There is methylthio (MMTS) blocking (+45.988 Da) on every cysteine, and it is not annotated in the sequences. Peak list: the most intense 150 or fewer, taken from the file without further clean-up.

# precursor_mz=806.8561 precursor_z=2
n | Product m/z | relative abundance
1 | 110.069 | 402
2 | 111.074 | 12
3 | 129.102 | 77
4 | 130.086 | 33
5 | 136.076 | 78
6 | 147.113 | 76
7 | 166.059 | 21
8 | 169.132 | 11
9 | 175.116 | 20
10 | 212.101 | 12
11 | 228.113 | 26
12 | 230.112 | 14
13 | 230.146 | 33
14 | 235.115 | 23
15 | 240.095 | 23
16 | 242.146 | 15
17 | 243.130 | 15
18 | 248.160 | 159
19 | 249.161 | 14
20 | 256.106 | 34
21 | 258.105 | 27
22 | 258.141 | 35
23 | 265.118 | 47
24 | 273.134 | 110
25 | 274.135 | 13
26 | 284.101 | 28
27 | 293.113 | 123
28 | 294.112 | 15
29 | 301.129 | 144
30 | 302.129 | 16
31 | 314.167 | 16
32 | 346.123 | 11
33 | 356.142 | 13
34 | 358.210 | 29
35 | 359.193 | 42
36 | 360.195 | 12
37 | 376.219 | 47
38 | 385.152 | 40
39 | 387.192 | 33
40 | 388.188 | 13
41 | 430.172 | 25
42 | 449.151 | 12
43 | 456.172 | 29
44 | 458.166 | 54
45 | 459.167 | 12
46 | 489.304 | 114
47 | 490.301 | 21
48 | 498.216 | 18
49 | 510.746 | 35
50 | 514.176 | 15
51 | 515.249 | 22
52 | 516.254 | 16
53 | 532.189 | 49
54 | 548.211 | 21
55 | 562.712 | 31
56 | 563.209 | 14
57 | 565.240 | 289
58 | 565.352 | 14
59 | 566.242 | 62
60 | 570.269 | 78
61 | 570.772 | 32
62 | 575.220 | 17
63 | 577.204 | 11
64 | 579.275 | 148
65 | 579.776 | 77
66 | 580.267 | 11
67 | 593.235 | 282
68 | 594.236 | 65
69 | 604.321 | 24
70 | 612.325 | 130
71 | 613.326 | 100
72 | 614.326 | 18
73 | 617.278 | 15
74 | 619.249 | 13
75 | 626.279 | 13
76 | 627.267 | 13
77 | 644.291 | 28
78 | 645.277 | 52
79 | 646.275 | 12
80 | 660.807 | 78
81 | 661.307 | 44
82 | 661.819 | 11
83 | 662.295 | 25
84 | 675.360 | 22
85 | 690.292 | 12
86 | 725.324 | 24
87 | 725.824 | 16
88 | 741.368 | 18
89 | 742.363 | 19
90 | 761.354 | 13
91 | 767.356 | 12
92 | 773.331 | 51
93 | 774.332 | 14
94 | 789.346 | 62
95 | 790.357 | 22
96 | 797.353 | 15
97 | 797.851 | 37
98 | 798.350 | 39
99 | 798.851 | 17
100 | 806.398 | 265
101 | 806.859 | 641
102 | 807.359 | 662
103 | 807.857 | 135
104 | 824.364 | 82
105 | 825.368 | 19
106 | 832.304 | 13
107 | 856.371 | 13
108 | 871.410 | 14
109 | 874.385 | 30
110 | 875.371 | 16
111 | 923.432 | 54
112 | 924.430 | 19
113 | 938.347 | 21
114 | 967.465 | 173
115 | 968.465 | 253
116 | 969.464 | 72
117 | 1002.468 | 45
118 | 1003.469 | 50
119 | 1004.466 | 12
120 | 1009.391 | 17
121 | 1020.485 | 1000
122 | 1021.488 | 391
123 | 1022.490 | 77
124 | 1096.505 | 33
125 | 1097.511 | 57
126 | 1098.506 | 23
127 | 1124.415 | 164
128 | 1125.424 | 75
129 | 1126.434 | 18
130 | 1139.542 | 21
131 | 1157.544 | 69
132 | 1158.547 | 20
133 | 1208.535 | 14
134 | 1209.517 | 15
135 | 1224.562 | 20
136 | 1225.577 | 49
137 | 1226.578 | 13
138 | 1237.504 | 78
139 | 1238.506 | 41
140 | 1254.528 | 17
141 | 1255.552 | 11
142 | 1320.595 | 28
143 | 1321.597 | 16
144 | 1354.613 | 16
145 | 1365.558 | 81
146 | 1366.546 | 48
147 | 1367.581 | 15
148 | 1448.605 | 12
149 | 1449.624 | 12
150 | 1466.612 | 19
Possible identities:
#1 YEYHPVCADLQTK (prob. 90%)
PTMs: only the fixed ones | Formula: C71H105N17O22S2 | Precursor error: -5.3 ppm | Matched intensity: 74% | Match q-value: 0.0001 | Protein's organism: Rattus norvegicus
Ion assignments:
110.07 H immonium
111.07 H immonium M+1
129.10 y1-H2O
130.09 y1-NH3
136.08 Y immonium
147.11 y1
212.10 QT-H2O internal
230.11 QT internal
248.16 y2
249.16 y2 M+1
265.12 a2
273.13 YH-CO internal
274.14 YH-CO internal M+1
293.11 b2
301.13 YH internal
346.12 PVC internal
358.21 y3-H2O
359.19 y3-NH3
360.20 y3-NH3 M+1
376.22 y3
430.17 EYH internal
449.15 CADL internal
456.17 b3
489.30 y4
510.75 y9 2+
532.19 PVCAD internal
562.71 b9 2+
563.21 b9 2+ M+1
565.24 a4
566.24 a4 M+1
570.27 y10-H2O 2+
570.77 y10-H2O 2+ M+1
575.22 b4-H2O
579.28 y10 2+
579.78 y10 2+ M+1
593.24 b4
594.24 b4 M+1
619.25 b10 2+
645.28 PVCADL internal
646.28 PVCADL internal M+1
660.81 y11 2+
661.31 y11 2+ M+1
662.30 a5
675.36 y6
690.29 b5
725.32 y12 2+
725.82 y12 2+ M+1
797.85 precursor-H2O 2+
798.35 precursor-NH3 2+
798.85 precursor-NH3 2+ M+1
806.86 precursor 2+
807.36 precursor 2+ M+1
807.86 precursor 2+ M+2
824.36 y7
825.37 y7 M+1
923.43 y8
924.43 y8 M+1
938.35 b7
1002.47 y9-H2O
1003.47 y9-H2O M+1
1004.47 y9-H2O M+2
1009.39 b8
1020.49 y9
1021.49 y9 M+1
1022.49 y9 M+2
1124.42 b9
1125.42 b9 M+1
1126.43 b9 M+2
1139.54 y10-H2O
1157.54 y10
1158.55 y10 M+1
1237.50 b10
1238.51 b10 M+1
1320.60 y11
1321.60 y11 M+1
1365.56 b11
1448.61 b12-H2O
1466.61 b12

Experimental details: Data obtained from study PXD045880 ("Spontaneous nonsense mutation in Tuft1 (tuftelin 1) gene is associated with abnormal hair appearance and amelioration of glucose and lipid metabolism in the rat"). Sample species: Rattus norvegicus. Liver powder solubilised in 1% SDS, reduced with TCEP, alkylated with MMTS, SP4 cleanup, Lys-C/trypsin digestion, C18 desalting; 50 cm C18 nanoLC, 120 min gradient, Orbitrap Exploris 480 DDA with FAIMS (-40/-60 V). Conditions of this sample: strain: BXH6 recombinant inbred; material: liver; genotype: wild type. Digestion of the proteins employed trypsin. Instrument and fragmentation method: Orbitrap Exploris 480, HCD.